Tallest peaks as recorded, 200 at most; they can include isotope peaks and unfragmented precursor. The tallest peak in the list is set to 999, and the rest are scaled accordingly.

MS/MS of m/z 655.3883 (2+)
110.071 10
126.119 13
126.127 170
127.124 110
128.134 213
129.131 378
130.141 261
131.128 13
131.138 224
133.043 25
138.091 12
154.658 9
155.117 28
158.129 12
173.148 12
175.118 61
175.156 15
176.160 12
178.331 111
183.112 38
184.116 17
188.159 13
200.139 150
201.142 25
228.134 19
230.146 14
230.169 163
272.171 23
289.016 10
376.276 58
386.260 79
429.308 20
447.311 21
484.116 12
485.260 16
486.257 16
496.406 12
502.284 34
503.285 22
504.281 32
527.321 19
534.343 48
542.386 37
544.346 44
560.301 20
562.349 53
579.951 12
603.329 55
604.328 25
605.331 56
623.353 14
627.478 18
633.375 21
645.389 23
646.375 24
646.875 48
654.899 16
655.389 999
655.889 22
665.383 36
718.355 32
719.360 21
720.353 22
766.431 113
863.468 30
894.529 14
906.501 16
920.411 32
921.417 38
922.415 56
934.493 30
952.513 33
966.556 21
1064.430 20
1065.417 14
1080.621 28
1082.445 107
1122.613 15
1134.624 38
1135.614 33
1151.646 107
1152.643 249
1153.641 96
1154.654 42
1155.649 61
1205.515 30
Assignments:
reporter ion: 126.119
reporter ion: 126.127
reporter ion: 127.124
reporter ion: 128.134
reporter ion: 129.131
reporter ion: 130.141
reporter ion: 131.138
whole tag: 230.169
y1+: 376.276
y2+: 447.311
b2-NH3+: 527.321
y3+: 534.343
b2+: 544.346
y6++: 562.349
b3+: 645.389
precursor-H2O++: 646.375
precursor-NH3++: 646.875
precursor++: 655.389
precursor++ isotope: 655.889
y4+: 665.383
y5+: 766.431
b5+: 863.468
a6+: 906.501
b6+: 934.493
Potential peptides:
- WK(tmt)TMSAK(tmt)	0.99
Precursor mass error: -0.7 ppm | Share of listed intensity explained: 58% | Cleavages seen: 6 of 6 | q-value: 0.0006 | Measured neutral mass: 1308.762 Da | Stretches of unproven order: none

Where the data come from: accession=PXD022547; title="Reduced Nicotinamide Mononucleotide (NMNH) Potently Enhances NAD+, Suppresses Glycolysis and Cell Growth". Sampled organism(s): Homo sapiens. Sample conditions: material: cultured cells. The peptides result from digestion with trypsin. Acquisition details: instrument Orbitrap Fusion Lumos, fragmentation HCD.